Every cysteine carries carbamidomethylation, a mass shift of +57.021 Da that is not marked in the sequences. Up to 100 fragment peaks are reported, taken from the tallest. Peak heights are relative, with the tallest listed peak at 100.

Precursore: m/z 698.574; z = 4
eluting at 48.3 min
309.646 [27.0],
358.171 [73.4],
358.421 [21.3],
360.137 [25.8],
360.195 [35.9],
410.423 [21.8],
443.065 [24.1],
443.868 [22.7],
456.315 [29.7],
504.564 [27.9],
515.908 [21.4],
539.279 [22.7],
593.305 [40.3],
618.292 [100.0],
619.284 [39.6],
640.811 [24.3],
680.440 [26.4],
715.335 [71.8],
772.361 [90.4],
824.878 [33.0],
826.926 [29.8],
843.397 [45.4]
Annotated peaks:
618.29  y6
309.65  y6²⁺
715.34  y7 +P
358.17  y7²⁺
772.36  y8 +G
843.40  y9 +A
640.81  y14²⁺
Leading candidate: QGPSGSSGERGPP(ox)GPM(ox)GPP(ox)GLAGPP(ox)GESGR
Match confidence: very weak
Other possibilities: QGPSGSSGERGPP(ox)GP(ox)MGPP(ox)GLAGPP(ox)GESGR - very weak; QGPSGSSGERGP(ox)P(ox)GPMGPP(ox)GLAGPP(ox)GESGR - very weak; QGP(ox)SGSSGERGPP(ox)GPMGPP(ox)GLAGPP(ox)GESGR - very weak
Neutral mass: 2790.267 Da

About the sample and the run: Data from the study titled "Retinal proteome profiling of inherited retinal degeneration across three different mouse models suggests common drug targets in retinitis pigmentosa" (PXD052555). Origin (species): Mus musculus. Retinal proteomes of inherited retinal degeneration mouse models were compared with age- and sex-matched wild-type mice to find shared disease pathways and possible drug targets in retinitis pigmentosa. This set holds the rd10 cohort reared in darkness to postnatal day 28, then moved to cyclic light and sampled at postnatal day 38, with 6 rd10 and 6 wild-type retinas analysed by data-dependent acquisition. Digested with trypsin. These are HCD spectra acquired on Q Exactive.